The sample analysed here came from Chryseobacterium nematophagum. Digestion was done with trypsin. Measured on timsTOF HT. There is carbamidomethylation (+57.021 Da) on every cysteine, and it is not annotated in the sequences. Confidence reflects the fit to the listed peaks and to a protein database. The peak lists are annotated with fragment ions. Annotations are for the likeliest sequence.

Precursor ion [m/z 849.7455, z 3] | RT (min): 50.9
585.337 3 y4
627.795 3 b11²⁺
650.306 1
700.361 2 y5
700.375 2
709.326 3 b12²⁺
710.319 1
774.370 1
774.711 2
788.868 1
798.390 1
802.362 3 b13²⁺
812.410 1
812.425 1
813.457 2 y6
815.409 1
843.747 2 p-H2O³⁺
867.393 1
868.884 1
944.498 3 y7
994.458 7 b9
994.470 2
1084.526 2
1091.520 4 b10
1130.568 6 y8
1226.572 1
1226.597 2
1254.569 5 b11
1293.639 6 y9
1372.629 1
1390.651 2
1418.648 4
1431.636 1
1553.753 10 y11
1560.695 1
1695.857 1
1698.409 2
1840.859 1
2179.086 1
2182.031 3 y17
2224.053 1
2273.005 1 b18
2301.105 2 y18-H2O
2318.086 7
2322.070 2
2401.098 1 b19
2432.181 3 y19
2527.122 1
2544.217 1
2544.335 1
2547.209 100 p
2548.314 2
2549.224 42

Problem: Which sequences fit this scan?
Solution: DIHGDKVNDPYYWMIDYFKK (confidence 99%)

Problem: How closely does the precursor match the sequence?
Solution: The calculated value is m/z 849.7386, and the resulting error is +8.1 ppm.

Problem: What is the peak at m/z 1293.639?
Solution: For m/z 1293.639, the assignment is y9: the last 9 residues (YWMIDYFKK), charge 1+.